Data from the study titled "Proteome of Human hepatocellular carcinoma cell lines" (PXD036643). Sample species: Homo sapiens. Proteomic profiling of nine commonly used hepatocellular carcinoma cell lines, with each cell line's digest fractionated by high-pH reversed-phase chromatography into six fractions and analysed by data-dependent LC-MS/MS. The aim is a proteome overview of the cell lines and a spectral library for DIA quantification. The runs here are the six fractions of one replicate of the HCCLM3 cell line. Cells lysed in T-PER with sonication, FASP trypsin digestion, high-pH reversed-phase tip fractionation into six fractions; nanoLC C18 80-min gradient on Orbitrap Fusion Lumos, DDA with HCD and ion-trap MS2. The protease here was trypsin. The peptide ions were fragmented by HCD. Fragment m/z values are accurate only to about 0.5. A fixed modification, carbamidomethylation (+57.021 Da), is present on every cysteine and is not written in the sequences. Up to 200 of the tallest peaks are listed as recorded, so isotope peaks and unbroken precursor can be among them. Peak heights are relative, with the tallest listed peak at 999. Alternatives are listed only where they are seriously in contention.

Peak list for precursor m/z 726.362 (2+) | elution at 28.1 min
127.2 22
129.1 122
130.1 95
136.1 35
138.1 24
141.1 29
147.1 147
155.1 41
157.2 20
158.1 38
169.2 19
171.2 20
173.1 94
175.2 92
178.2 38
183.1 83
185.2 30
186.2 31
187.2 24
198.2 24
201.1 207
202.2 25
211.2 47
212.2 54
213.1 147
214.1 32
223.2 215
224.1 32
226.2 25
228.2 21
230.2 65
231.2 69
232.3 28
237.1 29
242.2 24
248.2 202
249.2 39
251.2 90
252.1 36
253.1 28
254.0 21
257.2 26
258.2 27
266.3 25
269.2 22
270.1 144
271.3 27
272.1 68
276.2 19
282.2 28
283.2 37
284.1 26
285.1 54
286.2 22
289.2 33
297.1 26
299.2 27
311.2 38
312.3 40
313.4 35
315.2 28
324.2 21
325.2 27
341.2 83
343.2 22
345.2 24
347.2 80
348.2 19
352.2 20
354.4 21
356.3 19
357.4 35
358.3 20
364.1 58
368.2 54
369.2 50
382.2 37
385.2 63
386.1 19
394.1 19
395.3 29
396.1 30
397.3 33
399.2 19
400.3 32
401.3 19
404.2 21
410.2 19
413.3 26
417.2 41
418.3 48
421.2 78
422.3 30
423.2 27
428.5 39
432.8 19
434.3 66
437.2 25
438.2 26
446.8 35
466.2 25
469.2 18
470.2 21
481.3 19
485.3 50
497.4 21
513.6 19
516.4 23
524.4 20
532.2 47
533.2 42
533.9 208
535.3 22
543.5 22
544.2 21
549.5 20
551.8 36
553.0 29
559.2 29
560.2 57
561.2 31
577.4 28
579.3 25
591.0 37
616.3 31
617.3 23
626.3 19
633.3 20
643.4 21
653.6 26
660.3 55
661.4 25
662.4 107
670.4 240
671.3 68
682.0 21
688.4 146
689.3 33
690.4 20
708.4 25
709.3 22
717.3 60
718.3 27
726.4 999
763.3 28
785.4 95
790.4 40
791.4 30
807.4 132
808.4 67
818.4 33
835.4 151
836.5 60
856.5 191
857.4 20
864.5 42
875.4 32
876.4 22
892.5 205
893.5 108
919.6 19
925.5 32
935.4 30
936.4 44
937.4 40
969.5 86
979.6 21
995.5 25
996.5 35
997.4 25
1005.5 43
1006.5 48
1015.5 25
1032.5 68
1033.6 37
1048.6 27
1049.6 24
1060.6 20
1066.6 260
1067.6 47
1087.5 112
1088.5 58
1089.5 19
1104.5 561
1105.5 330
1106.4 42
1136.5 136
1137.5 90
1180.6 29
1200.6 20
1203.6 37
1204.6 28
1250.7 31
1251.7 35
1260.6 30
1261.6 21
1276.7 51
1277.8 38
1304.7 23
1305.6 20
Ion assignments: 147.1 is y1, 248.2 is y2, 347.2 is y3, 616.3 is y6, 400.3 is b4, 560.2 is b5, 688.4 is b6, 835.4 is b7, 418.3 is b7²⁺, 892.5 is b8, 1104.5 is b10, 1203.6 is b11, 1304.7 is b12, 230.2 is y2-H2O, 231.2 is y2-NH3, 670.4 is b6-H2O, 818.4 is b7-NH3, 875.4 is b8-NH3, 1087.5 is b10-NH3, 186.2 is a2, 532.2 is a5, 660.3 is a6, 807.4 is a7, 129.1 is a1 or y1-H2O, 689.3 is b6+i, 836.5 is b7+i, 876.4 is b8-NH3+i, 893.5 is b8+i, 1088.5 is b10-NH3+i, 1105.5 is b10+i, 1204.6 is b11+i, 1305.6 is b12+i
Assignment: RGVSCQFGPDVTK as its M+1 isotope [90%]
Modified residues: only the fixed ones; Explained intensity: 29%; Neutral mass: 1450.709 Da (M+1 peak)